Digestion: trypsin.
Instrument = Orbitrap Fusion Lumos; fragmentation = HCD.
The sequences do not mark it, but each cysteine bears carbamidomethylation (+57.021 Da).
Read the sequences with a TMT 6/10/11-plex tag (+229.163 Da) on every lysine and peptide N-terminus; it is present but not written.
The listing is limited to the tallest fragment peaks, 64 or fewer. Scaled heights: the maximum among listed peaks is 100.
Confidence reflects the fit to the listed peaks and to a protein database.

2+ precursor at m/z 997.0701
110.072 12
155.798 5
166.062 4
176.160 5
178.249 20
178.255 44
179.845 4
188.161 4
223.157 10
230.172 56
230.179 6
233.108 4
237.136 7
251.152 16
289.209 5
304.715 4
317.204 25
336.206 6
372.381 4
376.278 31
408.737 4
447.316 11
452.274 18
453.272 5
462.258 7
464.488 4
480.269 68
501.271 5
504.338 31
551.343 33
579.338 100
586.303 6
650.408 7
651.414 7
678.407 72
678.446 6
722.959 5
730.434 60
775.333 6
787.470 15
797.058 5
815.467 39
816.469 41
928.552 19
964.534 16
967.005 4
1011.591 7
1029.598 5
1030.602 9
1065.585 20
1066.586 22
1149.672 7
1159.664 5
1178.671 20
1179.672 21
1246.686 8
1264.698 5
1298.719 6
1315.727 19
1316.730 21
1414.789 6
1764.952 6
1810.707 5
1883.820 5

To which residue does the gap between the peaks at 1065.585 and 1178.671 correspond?
The spacing of 113.086 matches leucine or isoleucine (L/I), whose residue mass is 113.084.

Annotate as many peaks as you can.
y1 376.28, y2 447.32, y3 504.34, y5 730.43, y7 964.53, y8 1065.59, y9 1178.67, y10 1315.73, y11 1414.79, b1 317.20, b2 480.27, b3 579.34, b4 678.41, b5 815.47, b6 928.55, b7 1029.60, b2-H2O 462.26, b7-H2O 1011.59, a1 289.21, a2 452.27, a3 551.34, a4 650.41, a5 787.47, internal HL-CO 223.16, internal VH 237.14, internal HL 251.15, internal VVH 336.21, imm H 110.07, whole tag 230.17, b5 isotope 816.47, y8 isotope 1066.59, y9 isotope 1179.67, y10 isotope 1316.73

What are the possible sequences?
SYVVHLTFSPEGAK (confident)

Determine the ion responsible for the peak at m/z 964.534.
That's y7 at m/z 964.534, in other words the last 7 residues (FSPEGAK), charge 1+.

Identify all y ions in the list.
y1, y2, y3, y5, y7, y8, y9, y10 and y11.

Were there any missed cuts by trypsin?
None present.

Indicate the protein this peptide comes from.
Multifunctional fusion protein (secD, B8FQU8), residues 144 to 157.